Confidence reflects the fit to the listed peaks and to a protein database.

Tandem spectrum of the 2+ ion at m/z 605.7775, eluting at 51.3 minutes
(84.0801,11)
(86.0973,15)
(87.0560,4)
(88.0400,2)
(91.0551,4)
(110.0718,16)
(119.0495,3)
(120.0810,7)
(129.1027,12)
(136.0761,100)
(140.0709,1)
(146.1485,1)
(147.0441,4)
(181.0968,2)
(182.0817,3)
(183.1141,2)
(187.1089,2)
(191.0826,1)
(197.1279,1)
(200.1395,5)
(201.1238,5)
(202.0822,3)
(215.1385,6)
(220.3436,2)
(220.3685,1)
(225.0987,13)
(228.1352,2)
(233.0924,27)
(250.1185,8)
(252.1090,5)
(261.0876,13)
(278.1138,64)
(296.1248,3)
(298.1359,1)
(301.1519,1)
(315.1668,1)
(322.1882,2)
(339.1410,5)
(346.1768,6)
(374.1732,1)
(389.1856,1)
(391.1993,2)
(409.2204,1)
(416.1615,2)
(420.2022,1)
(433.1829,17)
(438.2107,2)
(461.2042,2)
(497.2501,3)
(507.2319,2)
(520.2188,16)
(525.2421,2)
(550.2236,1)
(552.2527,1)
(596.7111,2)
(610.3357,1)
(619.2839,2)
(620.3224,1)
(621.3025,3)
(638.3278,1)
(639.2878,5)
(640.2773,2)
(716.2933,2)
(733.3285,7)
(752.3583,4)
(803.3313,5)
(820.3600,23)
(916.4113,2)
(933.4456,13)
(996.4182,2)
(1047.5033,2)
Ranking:
* YNISNVSHNY, probability 99%
Modified residues: none | Precursor error: -0.8 ppm | Intensity explained: 74% | Bond coverage: 8 of 9 | Protein: Ligand of Numb protein X 2 (LNX2, Q8N448) | Neutral mass: 1209.540 Da
Labelled peaks: imm(Y) 136.0761; b2 278.1138; y7 820.3600; y3 433.1829; y4 520.2188; imm(H) 110.0718; imm(L/I) 86.0973; int SH 225.0987; y8 933.4456; b2-NH3 261.0876; a2 250.1185; y6 733.3285; int IS 201.1238; int SHN 339.1410; y7-NH3 803.3313; int NI-CO 200.1395; int HN 252.1090; imm(N) 87.0560; int SN 202.0822; y1 182.0817; y2 296.1248; b3 391.1993; int NVSH 438.2107; y5 619.2839; int IS-H2O 183.1141; int NI 228.1352; y8-NH3 916.4113; b4-NH3 461.2042; y3-NH3 416.1615; int VS 187.1089; int NIS 315.1668; int SNV 301.1519; b3-NH3 374.1732

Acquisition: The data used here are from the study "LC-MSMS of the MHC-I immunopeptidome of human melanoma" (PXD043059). Organism(s): Homo sapiens. Sample conditions: extract: MHC class I immunoprecipitated peptides. These are peptides measured without any protease digest. Mass spectrometer used: orbitrap.